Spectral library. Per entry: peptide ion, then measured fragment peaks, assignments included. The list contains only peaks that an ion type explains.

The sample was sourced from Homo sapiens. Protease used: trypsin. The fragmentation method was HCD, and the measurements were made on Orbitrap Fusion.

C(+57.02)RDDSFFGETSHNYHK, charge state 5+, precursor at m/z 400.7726
(120.081 1.000)[Imm-F] (129.102 0.105)[y1-H2O] (130.086 0.061)[y1-NH3] (147.112 0.046)[y1]
(187.071 0.041)[int. GE] (266.161 0.017)[y2-H2O] (349.672 0.019)[y5 2+] (393.187 0.045)[y6 2+]
(434.706 0.019)[y7-H2O 2+] (443.711 0.041)[y7 2+] (447.235 0.017)[y3] (499.227 0.039)[y8-H2O 2+]
(527.737 0.094)[y9-H2O 2+] (536.743 0.058)[y9 2+] (543.262 0.143)[y4-H2O] (547.192 0.115)[b4]
(561.277 0.038)[y4] (616.214 0.091)[b5-H2O] (634.223 0.257)[b5] (698.335 0.018)[y5]
(781.292 0.075)[b6]
Estimated probability: 99%